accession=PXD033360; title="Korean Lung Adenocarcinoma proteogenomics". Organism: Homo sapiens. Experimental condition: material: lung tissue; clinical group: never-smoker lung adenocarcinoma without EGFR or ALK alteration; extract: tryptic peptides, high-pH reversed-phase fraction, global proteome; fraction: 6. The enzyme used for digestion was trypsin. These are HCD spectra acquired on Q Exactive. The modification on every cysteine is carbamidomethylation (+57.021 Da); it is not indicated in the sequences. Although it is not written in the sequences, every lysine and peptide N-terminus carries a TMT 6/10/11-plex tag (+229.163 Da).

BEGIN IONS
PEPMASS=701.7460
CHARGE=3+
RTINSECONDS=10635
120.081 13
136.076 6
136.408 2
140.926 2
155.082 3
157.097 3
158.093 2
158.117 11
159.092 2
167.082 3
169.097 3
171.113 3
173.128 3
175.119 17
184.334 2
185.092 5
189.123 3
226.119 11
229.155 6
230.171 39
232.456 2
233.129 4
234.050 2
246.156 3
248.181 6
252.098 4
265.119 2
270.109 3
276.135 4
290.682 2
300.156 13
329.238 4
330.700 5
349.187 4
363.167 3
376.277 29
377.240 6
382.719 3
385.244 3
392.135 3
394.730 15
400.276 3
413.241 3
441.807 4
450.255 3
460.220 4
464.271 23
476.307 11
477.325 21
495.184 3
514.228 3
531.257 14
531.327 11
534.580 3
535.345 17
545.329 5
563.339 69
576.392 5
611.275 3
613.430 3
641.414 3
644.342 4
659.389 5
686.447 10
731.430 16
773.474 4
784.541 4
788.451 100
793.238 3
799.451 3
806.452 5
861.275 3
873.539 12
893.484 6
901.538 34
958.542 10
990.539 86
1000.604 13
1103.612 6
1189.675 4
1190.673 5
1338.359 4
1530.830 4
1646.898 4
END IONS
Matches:
- FSVPAGIVIPSFQALTAR | 0.99
Theoretical neutral mass: 2102.2091 Da; Precursor mass error: +3.4 ppm; Intensity explained: 67%; Cleavages seen: 14 of 17; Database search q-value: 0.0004; Organism: Homo sapiens; Residues whose order the peaks leave open: P4-A5, A14-T16
Identified fragments:
- 120.081: F immonium
- 157.097: internal-PS-CO
- 158.093: y1-NH3
- 167.082: internal-PS-H2O
- 169.097: internal-PA
- 171.113: internal-GI
- 175.119: y1
- 185.092: internal-PS
- 226.119: internal-PAG
- 230.171: cleaved tag
- 246.156: y2
- 276.135: internal-FQ
- 363.167: internal-SFQ
- 377.240: b1
- 460.220: internal-PSFQ
- 464.271: b2
- 531.257: internal-PSFQA
- 531.327: y5
- 535.345: a3
- 545.329: b3-H2O
- 563.339: b3
- 644.342: internal-PSFQAL
- 659.389: y6
- 731.430: b5
- 788.451: b6
- 806.452: y7
- 873.539: a7
- 893.484: y8
- 901.538: b7
- 990.539: y9
- 1000.604: b8
- 1103.612: y10